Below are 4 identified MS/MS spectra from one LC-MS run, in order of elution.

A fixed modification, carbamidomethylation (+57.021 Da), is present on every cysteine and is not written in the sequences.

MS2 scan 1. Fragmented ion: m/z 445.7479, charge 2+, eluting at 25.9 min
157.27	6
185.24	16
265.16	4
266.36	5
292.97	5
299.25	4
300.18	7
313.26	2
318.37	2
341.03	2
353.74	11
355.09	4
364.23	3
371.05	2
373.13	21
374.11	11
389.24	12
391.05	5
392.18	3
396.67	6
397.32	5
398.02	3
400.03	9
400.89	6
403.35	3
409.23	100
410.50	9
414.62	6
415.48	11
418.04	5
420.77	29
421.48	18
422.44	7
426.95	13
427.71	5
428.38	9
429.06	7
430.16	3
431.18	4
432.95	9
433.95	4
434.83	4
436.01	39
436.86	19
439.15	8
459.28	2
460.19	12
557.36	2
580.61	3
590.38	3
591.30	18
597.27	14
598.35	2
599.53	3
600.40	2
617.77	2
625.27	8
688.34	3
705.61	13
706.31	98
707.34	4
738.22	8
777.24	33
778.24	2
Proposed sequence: IADMGHLK(+6)
Assignment confidence: firm
Mods: a heavy SILAC label on K8; Theoretical neutral mass: 889.4787 Da; Neutral mass: 889.481 Da; Order not fixed by the main ion series: none
Labelled peaks: b2 185.24, y2 266.36, b3 300.18, y6++ 353.74, y7++ 389.24, y3 403.35, b4 431.18, y4 460.19, y5 591.30, a6 597.27, b6 625.27, y6-H2O 688.34, y6 706.31, y6 iso1 707.34, b7 738.22, y7 777.24, y7 iso1 778.24

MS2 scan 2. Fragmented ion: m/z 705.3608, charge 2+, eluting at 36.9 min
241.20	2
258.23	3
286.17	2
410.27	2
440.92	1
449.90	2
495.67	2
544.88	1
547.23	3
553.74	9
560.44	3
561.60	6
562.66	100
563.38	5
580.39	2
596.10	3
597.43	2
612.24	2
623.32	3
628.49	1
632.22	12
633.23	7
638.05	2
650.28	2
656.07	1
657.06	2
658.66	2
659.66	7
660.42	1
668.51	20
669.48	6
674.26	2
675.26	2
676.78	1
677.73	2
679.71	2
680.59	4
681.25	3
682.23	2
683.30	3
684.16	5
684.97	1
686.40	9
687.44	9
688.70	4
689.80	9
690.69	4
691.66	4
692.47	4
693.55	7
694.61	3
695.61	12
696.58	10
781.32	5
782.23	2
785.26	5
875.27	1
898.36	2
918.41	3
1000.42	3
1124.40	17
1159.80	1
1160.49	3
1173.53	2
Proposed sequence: WVPEITHHCPK(+6)
Assignment confidence: firm
Mods: a heavy SILAC label on K11; Theoretical neutral mass: 1408.7017 Da; From protein: Cell division control protein 42 homolog (Cdc42, P60766); Neutral mass: 1408.707 Da; Order not fixed by the main ion series: W1-V2, P3-I5, P10-K11
Labelled peaks: a2 258.23, y3 410.27, y4 547.23, y9-H2O++ 553.74, y9++ 562.66, y5 684.16, y5 iso1 684.97, y6 785.26, b8 1000.42, y9 1124.40, b9 1160.49

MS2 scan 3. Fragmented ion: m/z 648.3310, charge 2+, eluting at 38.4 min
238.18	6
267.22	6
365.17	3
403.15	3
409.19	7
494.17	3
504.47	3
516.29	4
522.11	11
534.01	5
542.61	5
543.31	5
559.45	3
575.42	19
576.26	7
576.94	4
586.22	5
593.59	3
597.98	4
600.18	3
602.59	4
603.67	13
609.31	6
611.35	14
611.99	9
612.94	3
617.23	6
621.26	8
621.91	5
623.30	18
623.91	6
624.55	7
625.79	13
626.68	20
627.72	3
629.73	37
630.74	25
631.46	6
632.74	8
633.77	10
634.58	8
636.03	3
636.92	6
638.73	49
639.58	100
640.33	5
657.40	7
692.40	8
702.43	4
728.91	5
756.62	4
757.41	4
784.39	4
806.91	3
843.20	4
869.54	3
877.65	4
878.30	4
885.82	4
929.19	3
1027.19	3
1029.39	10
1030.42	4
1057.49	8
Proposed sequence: EHCIVNYQVK(+6)
Assignment confidence: firm
Mods: a heavy SILAC label on K10; Theoretical neutral mass: 1294.6435 Da; From protein: Carboxymethylenebutenolidase homolog (Cmbl, Q8R1G2); Neutral mass: 1294.647 Da; Order not fixed by the main ion series: E1-H2, I4-V5, Y7-K10
Labelled peaks: b2 267.22, b3-H2O 409.19, b4-H2O 522.11, y4 543.31, a5 611.35, b5-H2O 621.26, precursor-H2O++ 639.58, y5 657.40, y7 869.54, y8 1029.39, y8 iso1 1030.42

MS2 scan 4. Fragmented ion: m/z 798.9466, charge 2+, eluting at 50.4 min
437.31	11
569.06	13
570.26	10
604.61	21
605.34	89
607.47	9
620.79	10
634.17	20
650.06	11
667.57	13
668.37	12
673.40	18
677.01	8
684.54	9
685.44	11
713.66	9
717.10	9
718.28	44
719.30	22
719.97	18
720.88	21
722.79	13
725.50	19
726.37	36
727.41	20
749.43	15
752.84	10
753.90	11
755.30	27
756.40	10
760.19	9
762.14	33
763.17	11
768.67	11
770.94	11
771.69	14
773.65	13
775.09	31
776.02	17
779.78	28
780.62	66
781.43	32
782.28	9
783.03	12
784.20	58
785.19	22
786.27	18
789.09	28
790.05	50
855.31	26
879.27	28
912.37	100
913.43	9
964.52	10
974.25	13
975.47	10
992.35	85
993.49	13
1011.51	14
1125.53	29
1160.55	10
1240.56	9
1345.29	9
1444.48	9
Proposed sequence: VGSLDNVGHLPAGGAVK(+6)
Assignment confidence: firm
Mods: a heavy SILAC label on K17; Theoretical neutral mass: 1595.8727 Da; From protein: Microtubule-associated protein 4 (Map4, P27546); Neutral mass: 1595.879 Da; Order not fixed by the main ion series: S3-L4, P11-A12, G13-A15
Labelled peaks: b6-NH3 569.06, y7 605.34, y13++ 620.79, b15++ 673.40, y8 718.28, y8 iso1 719.30, y15++ 720.88, y16++ 749.43, precursor-H2O++ 790.05, y9 855.31, b9 879.27, y10 912.37, y10 iso1 913.43, b10 992.35, b10 iso1 993.49, y11 1011.51, y12 1125.53, b12 1160.55, y13 1240.56, b16 1444.48

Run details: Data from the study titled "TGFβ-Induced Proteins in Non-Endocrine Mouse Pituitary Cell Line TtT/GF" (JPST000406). The sample is from Mus musculus. Conditions of this sample: strain: TtT/GF; material: cultured cells; silac mix: vehicle (light) and SB431542 TGFβ receptor I inhibitor (heavy); fraction: fraction 15. Peptides were generated by digestion with trypsin. Instrument: LTQ Orbitrap. Fragment m/z values are accurate only to about 0.5.